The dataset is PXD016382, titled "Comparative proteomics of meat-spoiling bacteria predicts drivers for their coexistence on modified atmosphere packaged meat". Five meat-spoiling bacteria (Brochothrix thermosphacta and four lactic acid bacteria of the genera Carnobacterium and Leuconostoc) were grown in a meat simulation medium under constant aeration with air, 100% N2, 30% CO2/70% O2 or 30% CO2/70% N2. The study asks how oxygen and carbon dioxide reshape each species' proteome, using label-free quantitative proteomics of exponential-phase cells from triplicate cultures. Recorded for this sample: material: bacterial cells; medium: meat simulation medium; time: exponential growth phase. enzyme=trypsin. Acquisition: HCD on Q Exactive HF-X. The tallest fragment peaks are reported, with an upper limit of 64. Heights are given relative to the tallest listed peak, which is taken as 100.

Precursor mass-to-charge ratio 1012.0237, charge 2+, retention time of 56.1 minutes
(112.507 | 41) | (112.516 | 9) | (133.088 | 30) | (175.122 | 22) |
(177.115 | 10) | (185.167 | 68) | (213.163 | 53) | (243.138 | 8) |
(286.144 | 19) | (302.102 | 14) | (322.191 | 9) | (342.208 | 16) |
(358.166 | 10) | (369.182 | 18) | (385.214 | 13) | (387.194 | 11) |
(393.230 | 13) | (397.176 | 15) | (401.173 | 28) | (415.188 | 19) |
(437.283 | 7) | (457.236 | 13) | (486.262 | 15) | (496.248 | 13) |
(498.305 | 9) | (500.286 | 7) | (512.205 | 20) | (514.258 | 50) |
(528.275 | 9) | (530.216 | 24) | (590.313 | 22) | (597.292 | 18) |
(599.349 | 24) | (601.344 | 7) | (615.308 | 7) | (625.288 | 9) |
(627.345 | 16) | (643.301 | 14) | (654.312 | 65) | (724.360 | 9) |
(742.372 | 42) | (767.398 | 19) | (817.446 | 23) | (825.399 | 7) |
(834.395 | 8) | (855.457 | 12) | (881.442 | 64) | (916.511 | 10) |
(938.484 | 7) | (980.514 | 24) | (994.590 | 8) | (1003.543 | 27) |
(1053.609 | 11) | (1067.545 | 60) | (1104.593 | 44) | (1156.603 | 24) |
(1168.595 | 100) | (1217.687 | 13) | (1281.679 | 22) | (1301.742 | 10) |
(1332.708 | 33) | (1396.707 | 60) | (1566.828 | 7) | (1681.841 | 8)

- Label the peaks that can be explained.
  175.122: y1 +R, 322.191: y2 +F, 393.230: y3 +A, 597.292: y5 +GM(ox), 654.312: y6 +G, 767.398: y7 +I, 881.442: y8 +N, 980.514: y9 +V, 1067.545: y10 +S, 1168.595: y11 +T, 1281.679: y12 +I, 1396.707: y13 +D, 1566.828: y15 +GI, 1681.841: y16 +D, 213.163: b2 +VI, 342.208: b3 +E, 457.236: b4 +D, 514.258: b5 +G, 627.345: b6 +I, 742.372: b7 +D, 855.457: b8 +I, 590.313: y6-CH4SO, 817.446: y8-CH4SO, 916.511: y9-CH4SO, 1003.543: y10-CH4SO, 1104.593: y11-CH4SO, 1217.687: y12-CH4SO, 1332.708: y13-CH4SO, 496.248: b5-H2O, 724.360: b7-H2O, 185.167: a2, 486.262: a5, 599.349: a6, 243.138: int(IE), 286.144: int(DGI), 302.102: int(EDG), 358.166: int(IED), 401.173: int(DGID), 415.188: int(IEDG)

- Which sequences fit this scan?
  VIEDGIDITSVNIGGM(ox)AFR
Certainty: 0.99